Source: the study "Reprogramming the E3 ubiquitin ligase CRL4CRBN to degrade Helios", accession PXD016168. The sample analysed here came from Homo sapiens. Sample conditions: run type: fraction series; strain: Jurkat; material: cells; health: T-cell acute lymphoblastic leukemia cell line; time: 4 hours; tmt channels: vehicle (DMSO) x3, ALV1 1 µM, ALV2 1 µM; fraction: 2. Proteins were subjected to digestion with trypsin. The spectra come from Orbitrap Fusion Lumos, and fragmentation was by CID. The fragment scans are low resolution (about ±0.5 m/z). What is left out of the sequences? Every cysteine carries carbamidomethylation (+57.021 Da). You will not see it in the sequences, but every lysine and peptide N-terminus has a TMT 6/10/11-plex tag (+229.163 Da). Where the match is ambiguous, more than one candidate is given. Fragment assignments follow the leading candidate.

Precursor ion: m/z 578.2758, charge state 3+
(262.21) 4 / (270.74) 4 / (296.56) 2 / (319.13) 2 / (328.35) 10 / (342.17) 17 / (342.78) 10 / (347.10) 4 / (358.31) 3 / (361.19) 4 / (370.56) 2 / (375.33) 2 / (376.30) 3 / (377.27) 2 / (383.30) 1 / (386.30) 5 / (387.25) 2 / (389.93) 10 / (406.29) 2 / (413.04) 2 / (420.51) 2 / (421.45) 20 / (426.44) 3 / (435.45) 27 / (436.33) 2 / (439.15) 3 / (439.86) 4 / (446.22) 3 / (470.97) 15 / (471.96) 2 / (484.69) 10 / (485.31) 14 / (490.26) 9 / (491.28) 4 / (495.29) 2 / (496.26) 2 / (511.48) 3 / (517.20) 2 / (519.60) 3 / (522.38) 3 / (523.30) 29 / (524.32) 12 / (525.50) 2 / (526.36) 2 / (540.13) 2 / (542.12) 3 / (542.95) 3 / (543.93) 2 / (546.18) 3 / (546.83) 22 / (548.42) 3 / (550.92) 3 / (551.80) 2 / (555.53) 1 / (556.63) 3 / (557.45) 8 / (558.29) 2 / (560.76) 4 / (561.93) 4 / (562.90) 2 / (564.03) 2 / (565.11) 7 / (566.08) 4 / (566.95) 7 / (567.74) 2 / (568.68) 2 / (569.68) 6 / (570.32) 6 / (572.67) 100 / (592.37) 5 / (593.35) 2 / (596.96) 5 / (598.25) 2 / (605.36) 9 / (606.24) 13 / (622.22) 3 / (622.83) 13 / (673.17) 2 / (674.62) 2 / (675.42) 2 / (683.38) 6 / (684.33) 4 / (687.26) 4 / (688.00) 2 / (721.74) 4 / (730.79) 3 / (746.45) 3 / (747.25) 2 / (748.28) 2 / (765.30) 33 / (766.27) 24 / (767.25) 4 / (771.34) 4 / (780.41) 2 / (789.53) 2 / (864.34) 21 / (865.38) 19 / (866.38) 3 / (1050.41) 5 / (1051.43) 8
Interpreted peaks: y3 at 361.19; y4 at 490.26; y5 at 605.36; y6 at 765.30; y7 at 864.34; y8 at 1050.41; y9^2+ at 606.24; b2 at 386.30; b3 at 523.30; b4 at 683.38; b4^2+ at 342.17; b5^2+ at 435.45; b6^2+ at 484.69; b8^2+ at 622.22; a3 at 495.29; p-H2O^3+ at 572.67; b2 isotope at 387.25; y4 isotope at 491.28; b3 isotope at 524.32
Suggested sequence: GVHCWVCDESVR
Confidence: 0.99
Theoretical neutral mass: 1731.8024 Da
Explained intensity: 45%
Bonds covered: 8 of 11
Measured neutral mass: 1731.806 Da